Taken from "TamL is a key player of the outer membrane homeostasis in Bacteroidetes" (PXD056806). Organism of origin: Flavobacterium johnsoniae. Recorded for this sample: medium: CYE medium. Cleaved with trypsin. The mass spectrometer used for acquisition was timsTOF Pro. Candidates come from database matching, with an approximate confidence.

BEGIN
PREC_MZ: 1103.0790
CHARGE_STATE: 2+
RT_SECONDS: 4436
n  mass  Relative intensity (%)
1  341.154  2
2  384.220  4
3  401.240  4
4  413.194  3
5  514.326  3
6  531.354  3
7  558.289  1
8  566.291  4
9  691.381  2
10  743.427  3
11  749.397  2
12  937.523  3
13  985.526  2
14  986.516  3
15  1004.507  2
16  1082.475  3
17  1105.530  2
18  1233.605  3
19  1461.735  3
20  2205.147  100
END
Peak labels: 749.40 y6, 1233.61 y10, 401.24 b4, 514.33 b5, 743.43 b7, 2205.15 precursor
Leading candidate: TVLSLQTQTYSPHALWGFR, probability 90%
Mods: none
Calculated mass: 2204.1378 Da
Error: +2.5 ppm
Explained intensity: 75%
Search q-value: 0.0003
Source protein: Hypothetical lipoprotein (Fjoh_2958, A5FFP7)
Organism: Flavobacterium johnsoniae
Precursor neutral mass: 2204.143 Da
Order not fixed by the main ion series: T1-S4, Q6-T7, Q8-T9, Y10-H13, A14-R19